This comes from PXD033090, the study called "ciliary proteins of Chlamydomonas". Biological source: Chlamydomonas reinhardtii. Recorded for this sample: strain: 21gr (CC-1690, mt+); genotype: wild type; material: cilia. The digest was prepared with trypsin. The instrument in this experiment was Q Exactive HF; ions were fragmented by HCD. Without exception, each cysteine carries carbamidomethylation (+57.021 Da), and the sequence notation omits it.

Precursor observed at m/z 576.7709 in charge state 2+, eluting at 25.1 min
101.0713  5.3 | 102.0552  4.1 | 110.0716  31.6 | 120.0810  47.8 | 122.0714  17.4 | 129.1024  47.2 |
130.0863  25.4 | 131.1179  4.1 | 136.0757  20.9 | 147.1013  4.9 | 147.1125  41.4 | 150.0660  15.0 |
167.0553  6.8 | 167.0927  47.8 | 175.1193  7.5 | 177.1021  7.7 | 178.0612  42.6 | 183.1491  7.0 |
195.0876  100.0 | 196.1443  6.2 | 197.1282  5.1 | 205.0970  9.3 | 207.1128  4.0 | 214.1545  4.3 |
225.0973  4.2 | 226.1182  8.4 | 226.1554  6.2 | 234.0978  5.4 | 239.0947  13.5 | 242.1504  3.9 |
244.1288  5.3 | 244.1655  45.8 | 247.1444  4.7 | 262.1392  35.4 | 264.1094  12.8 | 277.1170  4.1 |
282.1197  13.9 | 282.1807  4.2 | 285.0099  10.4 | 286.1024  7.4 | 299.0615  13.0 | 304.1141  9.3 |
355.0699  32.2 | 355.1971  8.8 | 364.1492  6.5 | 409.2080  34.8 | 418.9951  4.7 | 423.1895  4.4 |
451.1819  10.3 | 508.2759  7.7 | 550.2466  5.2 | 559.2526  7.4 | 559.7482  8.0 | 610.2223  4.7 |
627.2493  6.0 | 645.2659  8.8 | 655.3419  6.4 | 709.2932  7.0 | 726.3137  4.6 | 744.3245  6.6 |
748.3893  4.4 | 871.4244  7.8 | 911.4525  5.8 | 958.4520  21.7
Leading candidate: GHSSEFVFDK (almost certain)
Elemental formula: C52H73N13O17
Precursor mass error: +2.2 ppm
Organism: Chlamydomonas reinhardtii
Measured neutral mass: 1151.527 Da
Residues whose order the peaks leave open: G1-H2, S4-E5
Identified fragments:
102.0552	Imm-E
110.0716	Imm-H
120.0810	Imm-F
129.1024	y1-H2O
130.0863	y1-NH3
147.1125	y1
167.0927	a2
195.0876	b2
225.0973	internal HS
244.1288	y2-H2O
247.1444	internal FV
262.1392	y2
264.1094	b3-H2O
277.1170	internal EF
282.1197	b3
286.1024	internal SSE-H2O
304.1141	internal SSE
364.1492	internal SEF
409.2080	y3
451.1819	internal SSEF
508.2759	y4
627.2493	b6-H2O
645.2659	b6
655.3419	y5
726.3137	b7-H2O
744.3245	b7
871.4244	y7
958.4520	y8